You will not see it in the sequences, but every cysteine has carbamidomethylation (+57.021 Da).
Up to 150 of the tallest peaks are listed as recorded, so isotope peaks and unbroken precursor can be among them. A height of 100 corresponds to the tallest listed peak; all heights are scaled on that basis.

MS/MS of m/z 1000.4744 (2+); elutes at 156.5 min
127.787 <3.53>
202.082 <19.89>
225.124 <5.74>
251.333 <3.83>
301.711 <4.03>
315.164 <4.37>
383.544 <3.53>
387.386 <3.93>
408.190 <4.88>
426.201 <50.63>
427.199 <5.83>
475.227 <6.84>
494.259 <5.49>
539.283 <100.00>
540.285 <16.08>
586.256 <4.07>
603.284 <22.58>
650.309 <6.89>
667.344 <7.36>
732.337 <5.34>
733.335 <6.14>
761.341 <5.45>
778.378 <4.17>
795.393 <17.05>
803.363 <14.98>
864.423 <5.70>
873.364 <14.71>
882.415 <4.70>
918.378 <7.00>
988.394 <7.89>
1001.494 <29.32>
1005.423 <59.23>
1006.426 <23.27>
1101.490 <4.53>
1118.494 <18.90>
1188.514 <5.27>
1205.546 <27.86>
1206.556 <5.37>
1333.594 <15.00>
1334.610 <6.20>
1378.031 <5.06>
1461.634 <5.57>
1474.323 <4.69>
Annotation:
internal-SN	202.082
b2	225.124
internal-ISN	315.164
b4-H2O	408.190
b4	426.201
y4	475.227
b5	539.283
b5 M+1	540.285
y5-NH3	586.256
y5	603.284
b6-NH3	650.309
b6	667.344
y6	732.337
b7-NH3	778.378
b7	795.393
y7	803.363
b8-H2O	864.423
b8	882.415
y8	918.378
y9-NH3	988.394
y9	1005.423
y9 M+1	1006.426
y10-NH3	1101.490
y10	1118.494
y11-NH3	1188.514
y11	1205.546
y11 M+1	1206.556
y12	1333.594
y13	1461.634
Candidate sequences:
  [-17.0265]-QISNLQQSISDAEQRGEN (99%)
Mods: cyclisation to pyroglutamate on the N-terminus | Theoretical neutral mass: 1998.9243 Da | Cleavages seen: 12 of 17 | Source protein: Keratin, type II cytoskeletal 1 (KRT1, P04264) | Taxon: Homo sapiens

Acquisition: The sample is from Homo sapiens. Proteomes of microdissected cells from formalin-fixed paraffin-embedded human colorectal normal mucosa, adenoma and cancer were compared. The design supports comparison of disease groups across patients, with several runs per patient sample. Conditions of this sample: material: colorectal tissue, microdissected cells (FFPE); clinical group: cancer. Fragmentation was done with HCD.